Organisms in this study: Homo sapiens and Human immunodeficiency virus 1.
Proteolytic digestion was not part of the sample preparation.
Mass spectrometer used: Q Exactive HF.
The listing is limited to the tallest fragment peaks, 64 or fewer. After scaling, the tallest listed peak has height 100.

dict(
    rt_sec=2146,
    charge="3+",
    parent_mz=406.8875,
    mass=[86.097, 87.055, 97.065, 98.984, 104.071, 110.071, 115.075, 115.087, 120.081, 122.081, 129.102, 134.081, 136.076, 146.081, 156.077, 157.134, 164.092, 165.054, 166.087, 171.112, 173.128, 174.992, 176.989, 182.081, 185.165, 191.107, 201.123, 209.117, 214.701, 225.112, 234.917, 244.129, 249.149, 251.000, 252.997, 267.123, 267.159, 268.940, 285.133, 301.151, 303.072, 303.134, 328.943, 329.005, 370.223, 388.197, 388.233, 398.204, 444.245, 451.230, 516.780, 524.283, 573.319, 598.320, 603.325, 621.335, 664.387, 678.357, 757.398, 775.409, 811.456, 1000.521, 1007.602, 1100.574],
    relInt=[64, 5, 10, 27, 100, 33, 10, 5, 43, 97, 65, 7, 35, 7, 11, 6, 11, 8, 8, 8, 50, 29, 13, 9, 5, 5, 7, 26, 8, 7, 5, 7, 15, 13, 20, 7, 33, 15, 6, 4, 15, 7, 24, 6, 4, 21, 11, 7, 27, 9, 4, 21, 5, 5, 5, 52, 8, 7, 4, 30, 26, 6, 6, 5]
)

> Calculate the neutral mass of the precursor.
1217.641 Da, which is the difference m/z − 1.00728 multiplied by 3.

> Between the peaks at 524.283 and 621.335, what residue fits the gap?
They sit 97.052 apart, and that matches proline (P) (residue mass 97.053).

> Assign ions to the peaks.
166.087 -> y1, 524.283 -> y4, 621.335 -> y5, 678.357 -> y6, 775.409 -> y7, 201.123 -> b2, 444.245 -> b4, 598.320 -> b6, 603.325 -> y5-18, 757.398 -> y7-18, 1000.521 -> y9-18, 173.128 -> a2, 398.204 -> int(KDPG), 86.097 -> Imm-L/I, 120.081 -> Imm-F

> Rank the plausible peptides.
#1 SIKDPGPTRTF | firm

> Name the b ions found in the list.
b2, b4 and b6.

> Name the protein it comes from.
TM2 domain-containing protein 3 (TM2D3, Q9BRN9, Homo sapiens), residues 39 to 49.

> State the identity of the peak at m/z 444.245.
The annotation at m/z 444.245 is b4, which stands for the first 4 residues (SIKD), charge 1+.

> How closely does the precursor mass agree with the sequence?
The m/z should be 406.8874 in theory, so the error is +0.2 ppm.